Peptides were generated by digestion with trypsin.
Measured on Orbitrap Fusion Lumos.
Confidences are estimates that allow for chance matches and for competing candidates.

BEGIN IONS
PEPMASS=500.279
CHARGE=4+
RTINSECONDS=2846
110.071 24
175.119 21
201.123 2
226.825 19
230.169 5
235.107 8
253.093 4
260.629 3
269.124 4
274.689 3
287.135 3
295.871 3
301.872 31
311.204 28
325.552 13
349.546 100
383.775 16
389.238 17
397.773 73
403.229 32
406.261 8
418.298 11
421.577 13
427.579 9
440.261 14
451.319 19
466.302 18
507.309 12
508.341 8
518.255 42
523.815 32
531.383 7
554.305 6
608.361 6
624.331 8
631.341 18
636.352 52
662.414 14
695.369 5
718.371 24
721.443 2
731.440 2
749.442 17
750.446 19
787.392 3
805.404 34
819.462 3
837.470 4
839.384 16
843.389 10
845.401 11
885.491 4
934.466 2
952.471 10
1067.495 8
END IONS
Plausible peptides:
* [+304.2071]-GK[+304.2071]HDFSSIDVER (firm)
Modified residues: a TMTpro tag on the N-terminus and a TMTpro tag on K2 | Monoisotopic mass: 1997.0827 Da | Cleavages seen: 9 of 11 | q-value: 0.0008 | Precursor neutral mass: 1997.087 Da
Interpreted peaks:
imm. H 110.07
y1 175.12
int. SI 201.12
int. FS 235.11
int. HD 253.09
y2-NH3 287.14
b3+++ 311.20
b4+++ 349.55
b2++ 397.77
y3 403.23
b6+++ 427.58
b3++ 466.30
y4 518.26
b4++ 523.82
y5 631.34
y6 718.37
y7-H2O 787.39
y7 805.40
y8-H2O 934.47
y8 952.47
y9 1067.50